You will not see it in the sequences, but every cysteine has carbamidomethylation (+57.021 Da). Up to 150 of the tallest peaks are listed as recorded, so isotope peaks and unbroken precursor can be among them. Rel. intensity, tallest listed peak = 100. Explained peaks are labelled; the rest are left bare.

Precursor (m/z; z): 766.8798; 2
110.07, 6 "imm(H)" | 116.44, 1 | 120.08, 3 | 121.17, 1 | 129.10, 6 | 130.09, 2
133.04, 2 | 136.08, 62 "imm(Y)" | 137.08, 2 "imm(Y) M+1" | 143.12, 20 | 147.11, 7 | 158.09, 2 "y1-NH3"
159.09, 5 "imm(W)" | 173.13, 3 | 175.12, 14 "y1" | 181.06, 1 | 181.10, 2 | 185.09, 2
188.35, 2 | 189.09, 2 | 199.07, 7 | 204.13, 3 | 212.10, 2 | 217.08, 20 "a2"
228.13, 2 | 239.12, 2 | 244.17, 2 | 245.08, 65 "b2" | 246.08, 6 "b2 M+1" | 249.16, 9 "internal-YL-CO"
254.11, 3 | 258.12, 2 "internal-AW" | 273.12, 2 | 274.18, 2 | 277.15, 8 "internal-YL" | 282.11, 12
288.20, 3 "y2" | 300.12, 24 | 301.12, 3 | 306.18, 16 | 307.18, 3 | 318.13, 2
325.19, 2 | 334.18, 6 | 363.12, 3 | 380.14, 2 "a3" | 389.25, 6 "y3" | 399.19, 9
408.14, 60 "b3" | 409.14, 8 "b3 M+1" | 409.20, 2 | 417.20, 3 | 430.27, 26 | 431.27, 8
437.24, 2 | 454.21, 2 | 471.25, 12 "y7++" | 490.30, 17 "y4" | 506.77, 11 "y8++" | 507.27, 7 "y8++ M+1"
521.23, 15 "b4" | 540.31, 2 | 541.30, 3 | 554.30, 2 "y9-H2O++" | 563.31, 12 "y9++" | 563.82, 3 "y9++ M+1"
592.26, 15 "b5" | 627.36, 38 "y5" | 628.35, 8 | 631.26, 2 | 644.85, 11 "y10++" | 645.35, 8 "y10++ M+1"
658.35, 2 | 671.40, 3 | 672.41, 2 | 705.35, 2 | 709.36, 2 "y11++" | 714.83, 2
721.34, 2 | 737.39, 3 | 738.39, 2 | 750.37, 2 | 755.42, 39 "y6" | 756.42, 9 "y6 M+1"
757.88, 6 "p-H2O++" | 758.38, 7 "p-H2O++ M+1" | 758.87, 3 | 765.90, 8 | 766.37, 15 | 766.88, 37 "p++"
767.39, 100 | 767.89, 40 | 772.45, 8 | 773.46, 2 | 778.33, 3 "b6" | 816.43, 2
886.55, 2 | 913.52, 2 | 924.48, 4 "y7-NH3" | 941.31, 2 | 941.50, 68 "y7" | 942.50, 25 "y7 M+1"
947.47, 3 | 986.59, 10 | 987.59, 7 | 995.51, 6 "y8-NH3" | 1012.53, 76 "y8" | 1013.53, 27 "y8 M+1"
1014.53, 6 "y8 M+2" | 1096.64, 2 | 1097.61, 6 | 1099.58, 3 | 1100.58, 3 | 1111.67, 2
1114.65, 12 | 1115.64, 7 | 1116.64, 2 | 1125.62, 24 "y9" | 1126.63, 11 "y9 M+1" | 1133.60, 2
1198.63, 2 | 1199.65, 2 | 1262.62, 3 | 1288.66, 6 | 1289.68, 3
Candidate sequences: {"DEYLAWQHTTLR": "almost certain"}
PTMs: none
Formula: C69H101N19O21
Monoisotopic mass: 1531.7419 Da
Mass error: +2.0 ppm
Protein: Glutathione S-transferase theta-1 (GSTT1, P30711)
Species: Homo sapiens
Stretches of unproven order: none

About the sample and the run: Taxon: Homo sapiens. Experimental condition: run type: fraction series; strain: Hep3B; material: cells; health: hepatocellular carcinoma; method: Q Exactive, data-dependent LC-MS/MS; fraction: fraction 4. The technique used to fragment the peptides was HCD.